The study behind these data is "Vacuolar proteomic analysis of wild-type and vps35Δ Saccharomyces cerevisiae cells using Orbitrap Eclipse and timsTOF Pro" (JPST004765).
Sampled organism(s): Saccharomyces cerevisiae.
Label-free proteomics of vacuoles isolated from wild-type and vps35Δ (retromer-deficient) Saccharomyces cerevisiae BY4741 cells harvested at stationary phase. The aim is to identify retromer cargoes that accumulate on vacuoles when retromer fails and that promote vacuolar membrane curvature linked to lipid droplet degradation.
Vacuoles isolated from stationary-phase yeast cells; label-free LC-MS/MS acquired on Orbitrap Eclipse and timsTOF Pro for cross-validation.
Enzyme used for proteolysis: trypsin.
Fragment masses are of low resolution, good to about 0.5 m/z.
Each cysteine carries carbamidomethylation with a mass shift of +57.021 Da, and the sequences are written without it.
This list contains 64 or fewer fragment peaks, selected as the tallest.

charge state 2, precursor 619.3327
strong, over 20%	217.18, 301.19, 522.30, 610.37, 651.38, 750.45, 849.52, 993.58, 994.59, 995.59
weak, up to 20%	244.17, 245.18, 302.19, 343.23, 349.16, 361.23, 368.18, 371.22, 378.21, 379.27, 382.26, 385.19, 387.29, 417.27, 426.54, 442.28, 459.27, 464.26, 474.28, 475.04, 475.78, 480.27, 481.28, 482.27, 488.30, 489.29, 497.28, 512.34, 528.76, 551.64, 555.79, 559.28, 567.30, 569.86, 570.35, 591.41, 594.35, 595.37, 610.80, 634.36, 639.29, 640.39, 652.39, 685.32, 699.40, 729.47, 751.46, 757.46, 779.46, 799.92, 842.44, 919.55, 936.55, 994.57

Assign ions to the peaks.
- 750.45: y7
- 651.38: y6
- 610.37: prec-H2O 2+
- 993.58: y10
- 301.19: y3-NH3
- 849.52: y8
- 217.18: a2
- 751.46: y7 isotope
- 652.39: y6 isotope
- 481.28: y4
- 488.30: b5
- 594.35: y5
- 245.18: b2
- 936.55: y9
- 497.28: y10 2+
- 371.22: b4-H2O
- 919.55: y9-NH3
- 994.57: y10 isotope
- 757.46: b8
- 302.19: b3
- 361.23: a4
- 634.36: y6-NH3
- 464.26: y4-NH3

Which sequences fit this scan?
MIGSVVGIYNGK (firm)

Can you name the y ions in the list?
y4, y5, y6, y7, y8, y9 and y10.